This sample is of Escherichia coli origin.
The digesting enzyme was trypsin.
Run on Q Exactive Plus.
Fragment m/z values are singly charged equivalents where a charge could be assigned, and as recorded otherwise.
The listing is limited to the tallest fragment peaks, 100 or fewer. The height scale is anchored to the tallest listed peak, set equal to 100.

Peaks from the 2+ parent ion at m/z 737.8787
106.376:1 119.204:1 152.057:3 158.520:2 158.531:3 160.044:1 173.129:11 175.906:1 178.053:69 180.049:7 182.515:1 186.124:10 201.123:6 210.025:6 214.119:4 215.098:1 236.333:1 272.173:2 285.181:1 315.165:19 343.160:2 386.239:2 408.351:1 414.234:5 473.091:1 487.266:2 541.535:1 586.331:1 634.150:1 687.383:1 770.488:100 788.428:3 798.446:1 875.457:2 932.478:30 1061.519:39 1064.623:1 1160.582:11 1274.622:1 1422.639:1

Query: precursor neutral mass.
1473.743 Da, the result of (m/z minus 1.00728) times 2.

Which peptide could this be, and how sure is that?
SINVEGSTTVNTPR
Est. probability: 0.99

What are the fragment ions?
y2 (272.173), y4 (487.266), y5 (586.331), y6 (687.383), y7 (788.428), y8 (875.457), y9 (932.478), y10 (1061.519), y11 (1160.582), y12 (1274.622), b2 (201.123), b3 (315.165), b4 (414.234), a2 (173.129), a4 (386.239), NVE internal (343.160)